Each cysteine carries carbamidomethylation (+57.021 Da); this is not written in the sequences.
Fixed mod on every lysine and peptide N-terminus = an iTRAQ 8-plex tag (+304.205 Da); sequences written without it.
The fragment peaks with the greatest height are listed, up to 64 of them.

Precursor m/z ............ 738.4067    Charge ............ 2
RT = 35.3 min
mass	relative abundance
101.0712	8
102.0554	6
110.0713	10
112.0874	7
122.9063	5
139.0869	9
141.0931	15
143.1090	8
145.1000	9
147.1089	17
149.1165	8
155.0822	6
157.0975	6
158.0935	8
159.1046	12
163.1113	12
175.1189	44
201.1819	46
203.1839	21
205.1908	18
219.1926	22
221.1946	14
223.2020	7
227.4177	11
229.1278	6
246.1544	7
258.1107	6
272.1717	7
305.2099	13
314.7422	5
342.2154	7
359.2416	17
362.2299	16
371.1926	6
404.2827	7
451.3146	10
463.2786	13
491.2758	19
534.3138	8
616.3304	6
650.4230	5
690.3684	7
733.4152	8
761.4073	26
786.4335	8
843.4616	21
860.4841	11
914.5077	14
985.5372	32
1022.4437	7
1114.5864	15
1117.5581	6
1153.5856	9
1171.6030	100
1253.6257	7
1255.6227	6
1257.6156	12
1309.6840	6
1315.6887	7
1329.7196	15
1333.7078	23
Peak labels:
  175.1189 y1
  246.1544 y2
  359.2416 y3
  616.3304 y5
  786.4335 y7
  843.4616 y8
  914.5077 y9
  985.5372 y10
  1114.5864 y11
  362.2299 b1
  491.2758 b2
  690.3684 b5
  761.4073 b6
  860.4841 b7
  1117.5581 b9
  158.0935 y1-NH3
  229.1278 y2-NH3
  342.2154 y3-NH3
  463.2786 a2
  534.3138 a3
  733.4152 a6
  371.1926 int. QEL
  101.0712 immonium Q
  102.0554 immonium E
  112.0874 immonium R-NH3
  305.2099 intact tag
First choice: GEAAGAVQELAR [high, 99%]
Mods: only the fixed ones
Chemical formula: C55[13C]7H106N19[15N]O21
Theoretical neutral mass: 1474.8047 Da
Error: -3.9 ppm
Bonds covered: 10 of 11
Protein: Proprotein convertase subtilisin/kexin type 1 inhibitor (PCSK1N, A0A452EWZ7)
Residues: 110-121
Organism: Capra hircus
Precursor neutral mass: 1474.799 Da
Stretches of unproven order: Q8-E9

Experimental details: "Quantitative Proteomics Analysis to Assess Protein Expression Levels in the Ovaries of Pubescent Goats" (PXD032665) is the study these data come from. Sample species: Capra hircus. Protease: trypsin. Spectra were acquired on Q Exactive HF.